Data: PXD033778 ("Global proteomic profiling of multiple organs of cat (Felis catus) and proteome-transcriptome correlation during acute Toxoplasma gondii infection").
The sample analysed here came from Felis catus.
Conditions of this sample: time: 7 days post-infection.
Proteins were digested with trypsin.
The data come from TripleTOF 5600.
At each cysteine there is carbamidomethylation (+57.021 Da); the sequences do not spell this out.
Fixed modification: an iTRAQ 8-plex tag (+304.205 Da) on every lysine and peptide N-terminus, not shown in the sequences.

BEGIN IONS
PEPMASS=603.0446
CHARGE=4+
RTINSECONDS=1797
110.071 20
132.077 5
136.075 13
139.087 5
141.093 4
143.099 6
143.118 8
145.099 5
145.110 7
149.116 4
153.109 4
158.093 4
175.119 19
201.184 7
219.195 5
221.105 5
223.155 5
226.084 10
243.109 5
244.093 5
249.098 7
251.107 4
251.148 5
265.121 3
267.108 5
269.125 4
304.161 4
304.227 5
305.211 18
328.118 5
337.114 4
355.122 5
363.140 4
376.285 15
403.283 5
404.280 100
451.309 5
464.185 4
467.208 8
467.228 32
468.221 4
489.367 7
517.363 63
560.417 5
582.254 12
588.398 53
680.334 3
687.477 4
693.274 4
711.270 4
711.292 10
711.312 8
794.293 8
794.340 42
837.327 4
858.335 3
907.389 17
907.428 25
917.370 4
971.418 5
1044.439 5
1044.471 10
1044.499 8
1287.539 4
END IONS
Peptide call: VLAVNQENEHLM[Oxidation]EDYER
Certainty: confident, 99%
PTMs: oxidation on M12; Formula: C95[13C]7H161N28[15N]O36S; Theoretical neutral mass: 2408.1585 Da; Precursor error: -3.8 ppm; Matched intensity: 65%; Bonds covered: 11 of 16; Protein's organism: Felis catus; Measured neutral mass: 2408.149 Da; Residues whose order the peaks leave open: N5-H10
Labelled peaks: 110.071 -> H immonium; 136.075 -> Y immonium; 158.093 -> y1-NH3; 175.119 -> y1; 223.155 -> int(HL-CO); 226.084 -> int(EN-H2O); 243.109 -> int(NQ); 244.093 -> int(EN); 249.098 -> int(EH-H2O); 251.148 -> int(HL); 267.108 -> int(EH); 304.161 -> y2; 305.211 -> whole tag; 376.285 -> a1; 404.280 -> b1; 467.228 -> y3; 489.367 -> a2; 517.363 -> b2; 560.417 -> a3; 582.254 -> y4; 588.398 -> b3; 687.477 -> b4; 693.274 -> y5-H2O; 711.292 -> y5; 858.335 -> y6; 971.418 -> y7; 1044.471 -> y8-CH4SO; 1044.499 -> b15-H2O 2+